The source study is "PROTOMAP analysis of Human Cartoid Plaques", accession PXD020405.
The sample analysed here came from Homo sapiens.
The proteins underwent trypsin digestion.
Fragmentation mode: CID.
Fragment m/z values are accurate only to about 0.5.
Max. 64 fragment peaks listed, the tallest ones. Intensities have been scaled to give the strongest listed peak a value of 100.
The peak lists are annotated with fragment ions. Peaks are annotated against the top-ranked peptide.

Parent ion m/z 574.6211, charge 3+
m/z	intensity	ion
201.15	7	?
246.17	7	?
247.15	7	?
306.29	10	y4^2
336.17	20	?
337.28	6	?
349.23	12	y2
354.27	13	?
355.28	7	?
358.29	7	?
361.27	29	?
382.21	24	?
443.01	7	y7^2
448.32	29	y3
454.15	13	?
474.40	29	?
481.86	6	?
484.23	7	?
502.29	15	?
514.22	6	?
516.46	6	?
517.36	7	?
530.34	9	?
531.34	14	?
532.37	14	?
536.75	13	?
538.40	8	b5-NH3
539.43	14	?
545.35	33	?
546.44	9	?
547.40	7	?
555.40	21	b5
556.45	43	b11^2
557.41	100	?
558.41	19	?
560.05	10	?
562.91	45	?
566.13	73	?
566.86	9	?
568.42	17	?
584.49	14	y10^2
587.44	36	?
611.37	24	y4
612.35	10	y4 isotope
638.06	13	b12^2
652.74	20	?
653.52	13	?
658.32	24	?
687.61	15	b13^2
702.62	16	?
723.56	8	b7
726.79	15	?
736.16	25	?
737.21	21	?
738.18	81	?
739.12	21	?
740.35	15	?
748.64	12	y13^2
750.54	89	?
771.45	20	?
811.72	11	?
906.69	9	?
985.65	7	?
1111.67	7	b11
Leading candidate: LLQVTPADSGEYVC[Propionamide]R 0.70